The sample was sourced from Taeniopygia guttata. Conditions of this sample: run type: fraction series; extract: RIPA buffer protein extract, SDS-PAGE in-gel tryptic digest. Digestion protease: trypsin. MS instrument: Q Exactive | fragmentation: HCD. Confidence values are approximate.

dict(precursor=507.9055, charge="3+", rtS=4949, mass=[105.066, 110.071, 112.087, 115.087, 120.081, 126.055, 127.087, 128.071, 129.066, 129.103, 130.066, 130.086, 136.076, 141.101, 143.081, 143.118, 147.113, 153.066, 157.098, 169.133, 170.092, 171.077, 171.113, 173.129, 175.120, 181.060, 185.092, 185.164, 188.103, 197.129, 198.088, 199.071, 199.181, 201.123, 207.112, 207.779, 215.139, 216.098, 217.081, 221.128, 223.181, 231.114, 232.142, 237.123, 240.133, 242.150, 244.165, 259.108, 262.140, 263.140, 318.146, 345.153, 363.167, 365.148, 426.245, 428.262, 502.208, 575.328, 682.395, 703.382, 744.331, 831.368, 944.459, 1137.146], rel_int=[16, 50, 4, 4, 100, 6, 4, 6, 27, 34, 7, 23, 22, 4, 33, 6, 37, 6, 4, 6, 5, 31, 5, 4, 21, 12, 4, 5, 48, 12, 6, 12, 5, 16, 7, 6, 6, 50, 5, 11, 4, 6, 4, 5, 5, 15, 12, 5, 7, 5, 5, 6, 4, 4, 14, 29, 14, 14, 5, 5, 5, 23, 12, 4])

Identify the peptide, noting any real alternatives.
NTFSQLSELHCDK
How sure: 99%

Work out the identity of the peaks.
{"y1": 147.113, "y2": 262.140, "y3": 365.148, "y4": 502.208, "y6": 744.331, "y7": 831.368, "y8": 944.459, "b2": 216.098, "b3": 363.167, "y1-H2O": 129.103, "y1-NH3": 130.086, "b2-H2O": 198.088, "b2-NH3": 199.071, "b3-H2O": 345.153, "a2": 188.103, "LS-CO internal": 173.129, "LS internal": 201.123, "SE internal": 217.081, "QL internal": 242.150, "immonium H": 110.071, "immonium F": 120.081}

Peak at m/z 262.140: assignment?
The ion observed at m/z 262.140 is y2. It represents the last 2 residues (DK), charge 1+.

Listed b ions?
b2 and b3.

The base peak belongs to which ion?
m/z 120.081 is due to immonium F, that is, the immonium ion of phenylalanine.